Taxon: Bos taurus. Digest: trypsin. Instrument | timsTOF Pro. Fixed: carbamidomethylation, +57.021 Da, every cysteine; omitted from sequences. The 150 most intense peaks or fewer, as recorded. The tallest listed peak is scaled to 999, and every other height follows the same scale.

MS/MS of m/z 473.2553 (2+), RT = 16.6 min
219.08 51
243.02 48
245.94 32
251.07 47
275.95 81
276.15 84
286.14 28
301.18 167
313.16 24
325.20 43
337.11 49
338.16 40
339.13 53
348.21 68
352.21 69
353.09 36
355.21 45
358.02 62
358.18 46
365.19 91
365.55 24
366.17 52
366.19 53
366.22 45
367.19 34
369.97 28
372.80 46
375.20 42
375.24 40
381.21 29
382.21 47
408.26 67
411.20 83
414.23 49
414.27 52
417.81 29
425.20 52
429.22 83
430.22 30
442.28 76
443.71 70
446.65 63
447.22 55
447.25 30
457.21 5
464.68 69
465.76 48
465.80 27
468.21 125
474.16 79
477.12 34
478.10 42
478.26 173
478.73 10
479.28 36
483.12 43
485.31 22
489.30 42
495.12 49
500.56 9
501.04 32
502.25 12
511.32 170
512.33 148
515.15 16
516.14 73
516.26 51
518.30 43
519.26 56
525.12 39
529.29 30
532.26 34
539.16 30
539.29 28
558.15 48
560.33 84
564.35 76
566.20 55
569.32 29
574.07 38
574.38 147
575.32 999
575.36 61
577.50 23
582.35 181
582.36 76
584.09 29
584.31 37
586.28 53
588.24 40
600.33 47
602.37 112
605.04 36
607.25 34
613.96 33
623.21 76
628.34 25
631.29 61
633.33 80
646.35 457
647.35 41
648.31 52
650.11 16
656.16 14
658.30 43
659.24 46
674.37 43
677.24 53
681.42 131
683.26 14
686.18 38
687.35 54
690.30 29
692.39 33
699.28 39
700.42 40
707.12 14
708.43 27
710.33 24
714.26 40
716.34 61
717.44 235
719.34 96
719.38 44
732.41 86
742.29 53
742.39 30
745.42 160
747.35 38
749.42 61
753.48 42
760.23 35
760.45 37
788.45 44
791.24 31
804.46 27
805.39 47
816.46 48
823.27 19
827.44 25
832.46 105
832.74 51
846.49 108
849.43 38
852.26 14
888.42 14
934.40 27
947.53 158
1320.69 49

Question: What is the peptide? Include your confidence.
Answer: EAVAPIM(+15.99)AK
Assignment confidence: secure

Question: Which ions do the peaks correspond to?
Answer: 301.18 (y(3)-CH4SO) | 358.18 (int(PIM(+15.99))) | 365.19 (y(3)) | 478.26 (y(4)) | 511.32 (y(5)-CH4SO) | 575.32 (y(5)) | 646.35 (y(6)) | 681.42 (y(7)-CH4SO) | 745.42 (y(7)) | 816.46 (y(8))

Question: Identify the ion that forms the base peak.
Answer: Ion: y(5). m/z: 575.32. Corresponds to the last 5 residues (PIMAK), charge 1+.

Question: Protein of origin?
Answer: Lysosomal thioesterase PPT2 (PPT2, Q1JQA0), residues 95 to 103.